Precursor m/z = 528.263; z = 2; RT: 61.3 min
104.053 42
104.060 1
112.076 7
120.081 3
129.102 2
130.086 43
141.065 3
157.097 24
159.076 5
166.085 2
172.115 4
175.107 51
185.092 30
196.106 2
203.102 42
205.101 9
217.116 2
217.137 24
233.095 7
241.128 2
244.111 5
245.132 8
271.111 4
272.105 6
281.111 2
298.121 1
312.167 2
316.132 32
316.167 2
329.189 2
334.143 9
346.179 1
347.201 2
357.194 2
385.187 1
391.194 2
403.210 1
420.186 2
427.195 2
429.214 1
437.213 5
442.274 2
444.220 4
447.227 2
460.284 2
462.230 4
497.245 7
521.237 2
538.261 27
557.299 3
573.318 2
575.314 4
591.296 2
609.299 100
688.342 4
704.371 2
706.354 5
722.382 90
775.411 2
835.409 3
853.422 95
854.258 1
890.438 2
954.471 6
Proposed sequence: TTMLATRN[+0.9840]F (confidence 99%)
PTMs: deamidation on N8
Molecular formula: C45H74N12O15S
Calculated mass: 1054.5117 Da
Explained intensity: 79%
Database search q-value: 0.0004
Precursor neutral mass: 1054.511 Da
Fragment matches: 104.053 -> imm(M); 120.081 -> imm(F); 166.085 -> y1; 175.107 -> a2; 185.092 -> b2-18; 203.102 -> b2; 205.101 -> internal TM-28; 217.137 -> internal ML-28; 233.095 -> internal TM; 245.132 -> internal ML; 281.111 -> y2; 316.132 -> b3-18; 316.167 -> internal MLA; 334.143 -> b3; 346.179 -> internal TML; 420.186 -> y3-17; 429.214 -> b4-18; 437.213 -> y3; 442.274 -> internal LATR; 444.220 -> internal ATRN[+0.9840]; 447.227 -> b4; 521.237 -> y4-17; 538.261 -> y4; 609.299 -> y5; 704.371 -> y6-18; 722.382 -> y6; 775.411 -> b7; 835.409 -> y7-18; 853.422 -> y7; 890.438 -> b8; 954.471 -> y8

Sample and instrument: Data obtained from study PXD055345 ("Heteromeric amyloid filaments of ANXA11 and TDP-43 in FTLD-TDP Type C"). The sample analysed here came from Homo sapiens. Protease for the digest: chymotrypsin. Fragmentation was carried out by HCD, with Q Exactive Plus as the instrument.